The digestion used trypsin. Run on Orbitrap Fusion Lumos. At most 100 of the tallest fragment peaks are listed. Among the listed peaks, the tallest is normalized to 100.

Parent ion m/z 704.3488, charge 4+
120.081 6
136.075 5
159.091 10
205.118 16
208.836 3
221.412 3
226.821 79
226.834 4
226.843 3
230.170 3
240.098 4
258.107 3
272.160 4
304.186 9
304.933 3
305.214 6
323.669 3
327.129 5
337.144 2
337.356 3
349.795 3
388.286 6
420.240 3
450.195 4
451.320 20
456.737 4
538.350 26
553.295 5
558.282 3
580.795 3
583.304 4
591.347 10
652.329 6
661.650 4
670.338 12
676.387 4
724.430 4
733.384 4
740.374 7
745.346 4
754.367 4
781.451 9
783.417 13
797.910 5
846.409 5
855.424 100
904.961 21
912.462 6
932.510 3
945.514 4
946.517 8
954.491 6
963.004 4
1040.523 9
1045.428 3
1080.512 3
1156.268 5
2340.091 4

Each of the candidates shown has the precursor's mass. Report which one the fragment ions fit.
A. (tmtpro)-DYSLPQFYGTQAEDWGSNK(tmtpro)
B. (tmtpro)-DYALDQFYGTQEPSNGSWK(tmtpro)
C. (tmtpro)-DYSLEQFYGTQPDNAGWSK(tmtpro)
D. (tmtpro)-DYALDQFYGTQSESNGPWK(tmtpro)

C, (tmtpro)-DYSLEQFYGTQPDNAGWSK(tmtpro).

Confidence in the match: 99%
Fragment assignments:
  120.081 imm F
  136.075 imm Y
  159.091 imm W
  305.214 intact tag
  327.129 internal PDN
  420.240 b1
  450.195 internal YGTQ
  451.320 y1
  538.350 y2
  583.304 b2
  652.329 b3-H2O
  670.338 b3
  724.430 y3
  781.451 y4
  783.417 b4
  912.462 b5
  1040.523 b6